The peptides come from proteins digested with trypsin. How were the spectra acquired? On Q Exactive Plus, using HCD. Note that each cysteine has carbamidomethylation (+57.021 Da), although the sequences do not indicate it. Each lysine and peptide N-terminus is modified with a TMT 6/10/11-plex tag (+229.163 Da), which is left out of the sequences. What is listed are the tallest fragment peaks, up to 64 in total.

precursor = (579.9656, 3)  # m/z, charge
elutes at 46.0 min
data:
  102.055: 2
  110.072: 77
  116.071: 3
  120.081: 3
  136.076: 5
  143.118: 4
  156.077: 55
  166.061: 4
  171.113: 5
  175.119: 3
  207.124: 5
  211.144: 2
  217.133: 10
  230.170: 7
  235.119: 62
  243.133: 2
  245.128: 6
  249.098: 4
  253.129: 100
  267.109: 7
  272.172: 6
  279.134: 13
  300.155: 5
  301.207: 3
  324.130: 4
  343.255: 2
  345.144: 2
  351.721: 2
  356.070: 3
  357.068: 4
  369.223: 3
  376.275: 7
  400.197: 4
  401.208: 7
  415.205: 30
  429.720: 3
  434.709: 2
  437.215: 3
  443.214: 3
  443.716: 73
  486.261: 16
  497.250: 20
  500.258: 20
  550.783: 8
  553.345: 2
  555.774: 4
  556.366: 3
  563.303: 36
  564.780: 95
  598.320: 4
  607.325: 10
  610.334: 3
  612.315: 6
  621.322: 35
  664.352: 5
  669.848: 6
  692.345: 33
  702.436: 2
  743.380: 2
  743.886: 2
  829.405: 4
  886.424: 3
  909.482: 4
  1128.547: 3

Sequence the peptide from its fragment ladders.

The precursor m/z of 579.9656 at charge 3+ translates to a neutral mass of 1736.875 Da.

Here is the y series, read from the C-terminus and starting from water plus a proton (19.018):
y1 156.077: +137.059 = H
y2 253.129: +97.052 = P
y3 400.197: +147.068 = F
y4 497.250: +97.053 = P
y5 610.334: +113.084 = L/I
y 909.482: +299.148 = possibly L/I + W (order not shown)
From: last y ion; to: whole peptide (MH+); difference: 828.40 = a gap of unknown composition

b series (read from the N-terminus; start 1.007, a proton):
b1 301.207: +300.200 = A with the terminal +229.16
b3 563.303: +262.096 = possibly D + F, or M + M (order not shown)
b4 692.345: +129.042 = E
b5 829.405: +137.060 = H
b6 886.424: +57.019 = G
b8 1128.547: +242.123 = possibly E + L/I (order not shown)

So far the sequence reads A(262.096 Da)EHG(242.123 Da)LPFPH, with masses in place of the unread parts. Read L as L or I.

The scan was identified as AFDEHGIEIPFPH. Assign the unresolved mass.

Gap 262.096 -> FD (262.095)
Gap 242.123 -> IE (242.127)
Calculated mass 1736.873 Da; observed 1736.875 Da.

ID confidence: 99%
Labelled peaks: 253.129 y_2+; 564.780 b_8++; 110.072 immonium H; 443.716 b_6++; 235.119 y_2-H2O+; 156.077 y_1+; 563.303 b_3+; 621.322 b_9++; 692.345 b_4+; 415.205 b_5++; 497.250 y_4+; 500.258 b_7++; 217.133 int(PF-CO); 267.109 int(EH); 230.170 intact tag; 245.128 int(PF); 669.848 b_10++; 612.315 b_9-H2O++; 171.113 int(GI); 300.155 int(GIE); 664.352 a_4+; 555.774 b_8-H2O++; 324.130 int(EHG); 143.118 int(GI-CO); 249.098 int(EH-H2O); 829.405 b_5+; 909.482 y_8+; 400.197 y_3+; 301.207 b_1+; 120.081 immonium F; 886.424 b_6+; 610.334 y_5+; 437.215 int(EHGI); 1128.547 b_8+; 743.886 b_11++ isotope; 743.380 b_11++; 243.133 int(IE); 211.144 int(IP); 434.709 b_6-H2O++; 102.055 immonium E